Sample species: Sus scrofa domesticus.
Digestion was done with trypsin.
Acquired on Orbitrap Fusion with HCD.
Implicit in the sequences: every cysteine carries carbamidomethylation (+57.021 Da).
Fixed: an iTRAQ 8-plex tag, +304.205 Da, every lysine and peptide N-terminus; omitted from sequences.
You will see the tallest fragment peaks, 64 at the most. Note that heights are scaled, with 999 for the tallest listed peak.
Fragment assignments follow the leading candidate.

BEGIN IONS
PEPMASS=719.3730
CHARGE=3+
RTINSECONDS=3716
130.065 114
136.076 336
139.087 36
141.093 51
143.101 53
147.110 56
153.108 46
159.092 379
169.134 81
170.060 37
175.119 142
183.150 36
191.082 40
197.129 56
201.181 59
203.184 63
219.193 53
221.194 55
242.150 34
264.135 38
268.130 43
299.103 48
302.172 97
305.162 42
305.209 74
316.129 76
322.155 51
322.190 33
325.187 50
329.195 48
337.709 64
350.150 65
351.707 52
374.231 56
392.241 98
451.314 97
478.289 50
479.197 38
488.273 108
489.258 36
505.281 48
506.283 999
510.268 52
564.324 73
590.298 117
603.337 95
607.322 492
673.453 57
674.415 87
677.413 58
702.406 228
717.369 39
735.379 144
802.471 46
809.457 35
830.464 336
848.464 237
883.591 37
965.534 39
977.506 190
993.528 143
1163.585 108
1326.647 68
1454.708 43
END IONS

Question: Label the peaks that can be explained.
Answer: 506.283 -> b2, 607.322 -> y5, 159.092 -> immonium W, 136.076 -> immonium Y, 830.464 -> b5, 848.464 -> y7, 702.406 -> b4, 977.506 -> y8, 735.379 -> y6, 993.528 -> b6, 175.119 -> y1, 590.298 -> y5-NH3, 488.273 -> b2-H2O, 1163.585 -> y9, 392.241 -> b1, 603.337 -> b3, 674.415 -> a4, 169.134 -> int(PV-CO), 316.129 -> int(WE), 1326.647 -> y10, 350.150 -> int(YW), 197.129 -> int(PV), 510.268 -> y4, 322.155 -> int(YW-CO), 478.289 -> a2, 325.187 -> int(PVQ), 802.471 -> a5, 1454.708 -> y11, 305.162 -> y2-NH3, 965.534 -> a6, 717.369 -> y6-H2O, 489.258 -> y8++, 242.150 -> int(IQ), 322.190 -> y2

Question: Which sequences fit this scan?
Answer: {"SNPVQYWEIQPSTFR": "99%"}